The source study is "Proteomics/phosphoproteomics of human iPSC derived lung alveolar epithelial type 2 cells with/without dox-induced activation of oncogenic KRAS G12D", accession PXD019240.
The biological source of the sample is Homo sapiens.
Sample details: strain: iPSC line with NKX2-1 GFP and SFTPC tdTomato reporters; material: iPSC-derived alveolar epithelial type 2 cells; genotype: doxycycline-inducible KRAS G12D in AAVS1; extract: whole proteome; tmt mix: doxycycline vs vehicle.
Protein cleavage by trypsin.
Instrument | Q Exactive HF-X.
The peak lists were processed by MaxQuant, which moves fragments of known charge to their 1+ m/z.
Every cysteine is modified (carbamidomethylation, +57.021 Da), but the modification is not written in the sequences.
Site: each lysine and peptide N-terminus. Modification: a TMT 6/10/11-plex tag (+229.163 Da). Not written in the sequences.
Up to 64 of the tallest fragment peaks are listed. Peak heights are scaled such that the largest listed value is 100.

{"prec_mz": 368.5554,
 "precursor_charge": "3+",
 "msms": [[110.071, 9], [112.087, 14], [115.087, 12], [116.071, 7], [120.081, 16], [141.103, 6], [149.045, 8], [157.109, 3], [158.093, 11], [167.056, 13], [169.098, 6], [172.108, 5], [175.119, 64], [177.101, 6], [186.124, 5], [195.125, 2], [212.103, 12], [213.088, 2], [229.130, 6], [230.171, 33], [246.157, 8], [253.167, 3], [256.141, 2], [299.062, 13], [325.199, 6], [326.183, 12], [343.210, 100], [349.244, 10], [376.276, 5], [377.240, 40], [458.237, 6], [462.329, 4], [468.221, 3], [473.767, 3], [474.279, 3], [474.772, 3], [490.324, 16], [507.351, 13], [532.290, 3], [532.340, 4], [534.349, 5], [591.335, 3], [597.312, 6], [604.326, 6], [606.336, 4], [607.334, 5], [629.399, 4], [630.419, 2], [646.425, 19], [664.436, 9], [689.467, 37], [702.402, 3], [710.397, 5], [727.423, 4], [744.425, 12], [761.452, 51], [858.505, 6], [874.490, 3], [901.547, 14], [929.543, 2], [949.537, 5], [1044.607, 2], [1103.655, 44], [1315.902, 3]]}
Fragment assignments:
175.119	y1+
246.157	y2+
343.210	y3+
172.108	y3++
458.237	y4+
727.423	y6+
377.240	b1+
490.324	b2+
646.425	b3+
761.452	b4+
858.505	b5+
929.543	b6+
157.109	y1-H2O+
158.093	y1-NH3+
229.130	y2-NH3+
325.199	y3-H2O+
326.183	y3-NH3+
597.312	y5-NH3+
710.397	y6-NH3+
629.399	b3-NH3+
744.425	b4-NH3+
349.244	a1+
462.329	a2+
901.547	a6+
1103.655	parent+
141.103	internal-PA-CO
169.098	internal-PA
213.088	internal-DP
112.087	R-NH3 immonium
120.081	F immonium
230.171	cleaved tag
First choice: FLRDPAR
P(correct): 0.99
Other possibilities: none in contention
PTMs: only the fixed ones
Chemical formula: C47[13C]4H83N14[15N]O12
Monoisotopic mass: 1102.6450 Da
Bond coverage: 6 of 6
From protein: tRNA N(3)-cytidine methyltransferase METTL2A (METTL2A, Q96IZ6)
Protein positions: 24-30
Protein's organism: Homo sapiens
Neutral mass: 1102.644 Da